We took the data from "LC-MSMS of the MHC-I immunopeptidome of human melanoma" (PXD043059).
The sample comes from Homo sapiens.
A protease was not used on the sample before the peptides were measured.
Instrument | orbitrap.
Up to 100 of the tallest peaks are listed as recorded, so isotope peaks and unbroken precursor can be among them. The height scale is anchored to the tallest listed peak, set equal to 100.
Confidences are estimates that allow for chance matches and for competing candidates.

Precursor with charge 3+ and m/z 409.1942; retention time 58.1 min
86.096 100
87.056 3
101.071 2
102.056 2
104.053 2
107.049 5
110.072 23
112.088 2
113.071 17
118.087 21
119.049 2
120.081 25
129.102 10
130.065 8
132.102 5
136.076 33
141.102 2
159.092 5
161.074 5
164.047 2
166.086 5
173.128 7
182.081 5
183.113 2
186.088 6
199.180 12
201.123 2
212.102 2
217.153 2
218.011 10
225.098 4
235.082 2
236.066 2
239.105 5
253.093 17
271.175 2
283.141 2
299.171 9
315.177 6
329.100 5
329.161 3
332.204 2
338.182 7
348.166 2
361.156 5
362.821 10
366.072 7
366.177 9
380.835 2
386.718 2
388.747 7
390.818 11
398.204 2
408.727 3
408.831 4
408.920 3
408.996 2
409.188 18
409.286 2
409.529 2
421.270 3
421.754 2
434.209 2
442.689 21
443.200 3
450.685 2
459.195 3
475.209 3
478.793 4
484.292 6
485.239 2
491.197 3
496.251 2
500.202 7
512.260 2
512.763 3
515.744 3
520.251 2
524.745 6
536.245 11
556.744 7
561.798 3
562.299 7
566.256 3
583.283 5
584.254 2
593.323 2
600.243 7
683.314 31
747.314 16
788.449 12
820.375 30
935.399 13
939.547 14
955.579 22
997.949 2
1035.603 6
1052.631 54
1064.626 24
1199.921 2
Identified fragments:
m/z 182.08: y1
m/z 338.18: y2
m/z 600.24: y4
m/z 747.31: y5
m/z 442.69: y6++
m/z 500.20: y7++
m/z 556.74: y8++
m/z 536.25: y4-CH4SO
m/z 683.31: y5-CH4SO
m/z 820.38: y6-CH4SO
m/z 935.40: y7-CH4SO
m/z 491.20: y7-H2O++
m/z 524.75: y8-CH4SO++
m/z 199.18: a2
m/z 366.18: int(LDH)
m/z 86.10: imm L/I
m/z 104.05: imm M
m/z 110.07: imm H
m/z 112.09: imm R-NH3
m/z 120.08: imm F
m/z 136.08: imm Y
ID: LLDHFM[Oxidation]DRY
Assignment confidence: 0.99
Lower-ranked matches: -
Molecular formula: C55H80N14O16S | Matched intensity: 44% | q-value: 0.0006 | From protein: Cyclin-J-like protein (CCNJL, Q8IV13) | Location: 66-74 | Species: Homo sapiens | Observed mass: 1224.561 Da